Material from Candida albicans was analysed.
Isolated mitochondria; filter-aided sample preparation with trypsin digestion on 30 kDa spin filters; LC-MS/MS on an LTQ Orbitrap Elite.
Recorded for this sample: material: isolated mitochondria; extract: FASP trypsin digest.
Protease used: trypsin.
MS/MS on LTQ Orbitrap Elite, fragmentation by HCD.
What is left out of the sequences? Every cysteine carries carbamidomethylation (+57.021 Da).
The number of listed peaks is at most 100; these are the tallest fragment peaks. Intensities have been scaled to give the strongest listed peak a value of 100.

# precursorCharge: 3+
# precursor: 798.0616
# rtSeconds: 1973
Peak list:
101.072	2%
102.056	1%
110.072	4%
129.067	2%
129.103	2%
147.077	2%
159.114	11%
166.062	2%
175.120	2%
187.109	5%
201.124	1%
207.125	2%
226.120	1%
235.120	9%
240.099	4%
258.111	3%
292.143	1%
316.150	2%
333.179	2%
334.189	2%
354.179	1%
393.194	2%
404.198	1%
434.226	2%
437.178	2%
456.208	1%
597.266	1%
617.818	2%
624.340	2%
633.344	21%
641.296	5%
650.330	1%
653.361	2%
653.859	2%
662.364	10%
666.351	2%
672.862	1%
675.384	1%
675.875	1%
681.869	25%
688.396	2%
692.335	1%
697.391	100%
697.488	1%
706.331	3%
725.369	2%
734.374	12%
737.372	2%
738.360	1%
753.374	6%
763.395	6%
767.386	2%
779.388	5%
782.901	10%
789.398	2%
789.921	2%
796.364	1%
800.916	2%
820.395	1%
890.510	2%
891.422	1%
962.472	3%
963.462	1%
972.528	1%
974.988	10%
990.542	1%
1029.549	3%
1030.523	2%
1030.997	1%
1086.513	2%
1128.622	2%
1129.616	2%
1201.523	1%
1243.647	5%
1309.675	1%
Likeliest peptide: SVEQPQQQSHPAIAAQNTSQSR [0.90]
PTMs: none
Molecular formula: C97H158N34O37
Theoretical neutral mass: 2391.1527 Da
Precursor error: +4.3 ppm
Intensity explained: 18%
Observed mass: 2391.163 Da
Peak labels: imm(Q) at 101.072 | imm(E) at 102.056 | imm(H) at 110.072 | a2 at 159.114 | y1 at 175.120 | b2 at 187.109 | b3 at 316.150 | y6 at 692.335 | y14-H2O^2+ at 725.369 | y14^2+ at 734.374 | y15-H2O^2+ at 789.398 | y7 at 820.395 | y9 at 962.472 | y18^2+ at 974.988 | y12 at 1243.647